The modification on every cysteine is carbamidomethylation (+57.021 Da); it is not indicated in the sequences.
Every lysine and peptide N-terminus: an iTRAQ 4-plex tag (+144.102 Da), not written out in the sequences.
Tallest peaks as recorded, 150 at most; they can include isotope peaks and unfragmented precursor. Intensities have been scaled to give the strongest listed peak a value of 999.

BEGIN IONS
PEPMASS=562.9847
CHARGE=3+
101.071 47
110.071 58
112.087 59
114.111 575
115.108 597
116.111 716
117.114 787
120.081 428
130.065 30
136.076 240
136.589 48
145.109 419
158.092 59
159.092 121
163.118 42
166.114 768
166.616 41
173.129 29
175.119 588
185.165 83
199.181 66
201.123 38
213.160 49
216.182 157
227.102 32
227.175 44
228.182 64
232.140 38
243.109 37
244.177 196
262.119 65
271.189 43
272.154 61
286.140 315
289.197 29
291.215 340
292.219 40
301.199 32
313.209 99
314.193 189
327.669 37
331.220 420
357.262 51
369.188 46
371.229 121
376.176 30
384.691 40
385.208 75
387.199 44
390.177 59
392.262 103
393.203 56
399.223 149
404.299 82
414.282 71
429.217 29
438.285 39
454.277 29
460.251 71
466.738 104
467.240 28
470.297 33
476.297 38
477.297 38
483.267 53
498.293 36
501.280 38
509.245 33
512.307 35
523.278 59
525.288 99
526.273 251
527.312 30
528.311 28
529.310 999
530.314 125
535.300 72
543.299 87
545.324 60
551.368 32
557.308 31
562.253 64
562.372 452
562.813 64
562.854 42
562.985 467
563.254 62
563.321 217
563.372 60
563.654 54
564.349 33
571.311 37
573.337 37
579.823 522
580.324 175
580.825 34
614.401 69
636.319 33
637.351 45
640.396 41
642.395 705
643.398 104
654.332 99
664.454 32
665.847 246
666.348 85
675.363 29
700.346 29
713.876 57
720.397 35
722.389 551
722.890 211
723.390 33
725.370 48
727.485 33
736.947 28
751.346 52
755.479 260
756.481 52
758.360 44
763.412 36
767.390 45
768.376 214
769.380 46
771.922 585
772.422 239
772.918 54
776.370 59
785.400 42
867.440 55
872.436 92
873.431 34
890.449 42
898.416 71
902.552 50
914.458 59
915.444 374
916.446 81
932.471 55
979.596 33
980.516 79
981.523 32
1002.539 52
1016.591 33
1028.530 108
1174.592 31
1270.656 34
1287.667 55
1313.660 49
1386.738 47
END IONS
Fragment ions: 175.119 -> y1; 331.220 -> y2; 166.114 -> y2 2+; 543.299 -> y4; 272.154 -> y4 2+; 785.400 -> y6; 393.203 -> y6 2+; 932.471 -> y7; 466.738 -> y7 2+; 523.278 -> y8 2+; 579.823 -> y9 2+; 665.847 -> y11 2+; 722.389 -> y12 2+; 244.177 -> b1; 357.262 -> b2; 414.282 -> b3; 529.310 -> b4; 642.395 -> b5; 755.479 -> b6; 902.552 -> b7; 1016.591 -> b8; 158.092 -> y1-NH3; 313.209 -> y2-H2O; 314.193 -> y2-NH3; 429.217 -> y3-NH3; 525.288 -> y4-H2O; 526.273 -> y4-NH3; 654.332 -> y5-NH3; 327.669 -> y5-NH3 2+; 767.390 -> y6-H2O; 768.376 -> y6-NH3; 384.691 -> y6-NH3 2+; 914.458 -> y7-H2O; 915.444 -> y7-NH3; 1028.530 -> y8-NH3; 571.311 -> y9-NH3 2+; 1313.660 -> y11-NH3; 713.876 -> y12-NH3 2+; 216.182 -> a1; 614.401 -> a5; 727.485 -> a6; 557.308 -> precursor-NH3 3+; 562.985 -> precursor 3+; 199.181 -> internal LI-CO; 227.175 -> internal LI; 243.109 -> internal NQ; 262.119 -> internal FN; 286.140 -> internal LGD; 369.188 -> internal PDR; 390.177 -> internal FNQ; 399.223 -> internal LGDL; 101.071 -> imm. Q; 112.087 -> imm. R-NH3; 120.081 -> imm. F; 145.109 -> tag ion; 114.111 -> tag reporter; 115.108 -> tag reporter; 116.111 -> tag reporter; 117.114 -> tag reporter; 166.616 -> y2 2+ M+1; 467.240 -> y7 2+ M+1; 530.314 -> b4 M+1; 563.321 -> precursor 3+ M+1; 563.654 -> precursor 3+ M+2; 580.324 -> y9 2+ M+1; 580.825 -> y9 2+ M+2; 643.398 -> b5 M+1; 666.348 -> y11 2+ M+1; 722.890 -> y12 2+ M+1; 723.390 -> y12 2+ M+2; 756.481 -> b6 M+1; 769.380 -> y6-NH3 M+1; 916.446 -> y7-NH3 M+1
Leading candidate: VLGDLIFNQPDRR (confidence 99%)
Modifications: only the fixed ones
Elemental formula: C72[13C]3H123N22[15N]O21
Monoisotopic mass: 1685.9335 Da
Precursor error: -0.7 ppm
Intensity explained: 73%
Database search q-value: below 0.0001
From protein: Dephospho-CoA kinase domain-containing protein (Dcakd, Q8BHC4)
Location: 68-80
Species: Mus musculus
Observed mass: 1685.932 Da
Order taken from the database: P10-D11

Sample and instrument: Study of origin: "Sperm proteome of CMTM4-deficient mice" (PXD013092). Taxon: Mus musculus. The sample: material: sperm; itraq mix: Cmtm4 knockout and wild type. Proteins were proteolysed with trypsin. Instrument = Q Exactive.